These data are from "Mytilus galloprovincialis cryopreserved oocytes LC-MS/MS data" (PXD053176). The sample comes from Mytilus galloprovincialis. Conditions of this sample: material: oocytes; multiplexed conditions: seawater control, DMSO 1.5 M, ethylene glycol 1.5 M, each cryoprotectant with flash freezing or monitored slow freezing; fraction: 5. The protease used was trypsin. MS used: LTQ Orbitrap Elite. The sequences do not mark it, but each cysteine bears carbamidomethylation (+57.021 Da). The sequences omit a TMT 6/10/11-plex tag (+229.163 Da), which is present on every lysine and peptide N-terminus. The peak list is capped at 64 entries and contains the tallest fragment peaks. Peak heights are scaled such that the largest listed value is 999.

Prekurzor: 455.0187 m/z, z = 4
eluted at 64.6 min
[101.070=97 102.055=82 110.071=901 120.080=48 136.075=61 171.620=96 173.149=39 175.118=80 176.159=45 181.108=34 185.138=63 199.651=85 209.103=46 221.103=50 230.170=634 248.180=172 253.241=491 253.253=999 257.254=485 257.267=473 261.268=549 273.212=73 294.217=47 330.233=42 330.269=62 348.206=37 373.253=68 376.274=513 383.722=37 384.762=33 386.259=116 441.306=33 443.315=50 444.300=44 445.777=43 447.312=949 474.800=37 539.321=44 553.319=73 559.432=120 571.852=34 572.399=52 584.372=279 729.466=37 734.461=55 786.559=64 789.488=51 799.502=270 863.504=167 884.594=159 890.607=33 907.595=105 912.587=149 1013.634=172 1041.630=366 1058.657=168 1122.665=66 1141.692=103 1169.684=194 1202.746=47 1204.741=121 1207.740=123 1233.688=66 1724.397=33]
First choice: KM(+15.99)EIEQHAK (99%)
PTMs: oxidation on M2 | Formula: C71[13C]12H140N17[15N]3O22S | Monoisotopic mass: 1816.0485 Da | Precursor mass error: -1.6 ppm | Matched intensity: 46% | Bond coverage: 7 of 8 | Protein: Large subunit ribosomal protein L37Ae (MGAL_10B028902, A0A8B6EP29) | Protein positions: 28-36 | Observed mass: 1816.046 Da | Order taken from the database: I4-E5
Ion assignments:
  376.27 y1
  447.31 y2
  584.37 y3
  294.22 b1 2+
  734.46 b2
  863.50 b3
  553.32 b5 2+
  1233.69 b6
  348.21 y4-NH3 2+
  799.50 b3-CH4SO
  912.59 b4-CH4SO
  1041.63 b5-CH4SO
  1169.68 b6-CH4SO
  559.43 a1
  101.07 imm(Q)
  102.06 imm(E)
  110.07 imm(H)
  230.17 cleaved tag